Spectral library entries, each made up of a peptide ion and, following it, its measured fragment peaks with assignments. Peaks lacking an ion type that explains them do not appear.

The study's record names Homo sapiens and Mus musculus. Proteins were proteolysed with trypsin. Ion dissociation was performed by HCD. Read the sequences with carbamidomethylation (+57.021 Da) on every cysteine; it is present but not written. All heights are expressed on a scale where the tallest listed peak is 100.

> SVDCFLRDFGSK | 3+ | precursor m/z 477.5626
```text
969.516|6 (y8)
822.439|5 (y7)
709.358|3 (y6)
622.789|37 (y10^2)
565.277|12 (y9^2)
438.236|9 (y4)
291.166|4 (y3)
234.144|5 (y2)
187.107|9 (b2)
159.113|71 (a2)
147.113|17 (y1)
130.086|9 (y1-17)
129.102|20 (y1-18)
120.081|100 (immonium F)
```
Chance of being right: 0.99

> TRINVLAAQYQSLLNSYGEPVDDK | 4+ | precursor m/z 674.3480
```text
1130.620|9 (b10)
1123.495|20 (y10)
1009.445|18 (y9)
967.569|43 (b9)
922.420|28 (y8)
839.510|26 (b8)
768.471|57 (b7)
759.352|82 (y7)
702.335|10 (y6)
697.435|32 (b6)
584.352|59 (b5)
573.286|78 (y5)
565.822|10 (b10^2)
556.353|9 (a5)
485.280|12 (b4)
420.256|9 (b8^2)
384.739|15 (b7^2)
377.168|15 (y3)
349.220|12 (b6^2)
292.128|10 (int QY)
287.148|8 (y5^2)
262.140|12 (y2)
200.103|12 (int AQ)
147.113|17 (y1)
143.082|9 (int AA)
136.076|100 (immonium Y)
130.086|9 (y1-17)
129.102|19 (y1-18)
```
Chance of being right: 0.99

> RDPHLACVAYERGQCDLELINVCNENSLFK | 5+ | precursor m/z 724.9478
```text
1224.565|20 (y10)
1142.538|44 (b19^2)
1110.525|15 (y9)
1085.996|100 (b18^2)
1021.471|28 (b17^2)
1011.455|61 (y8)
994.440|9 (y8-17)
964.927|43 (b16^2)
851.424|31 (y7)
827.401|11 (b14^2)
737.384|10 (y6)
681.317|17 (b17^3)
643.621|62 (b16^3)
608.340|9 (y5)
510.756|14 (b9^2)
506.237|13 (int YERG)
475.238|14 (b8^2)
425.704|10 (b7^2)
294.181|11 (y2)
272.135|25 (b2)
251.150|10 (int HL)
228.134|9 (int IN)
147.113|13 (y1)
136.075|7 (immonium Y)
133.043|10 (immonium C(cam))
130.086|7 (y1-17)
129.102|11 (y1-18)
120.081|11 (immonium F)
```
Chance of being right: 0.99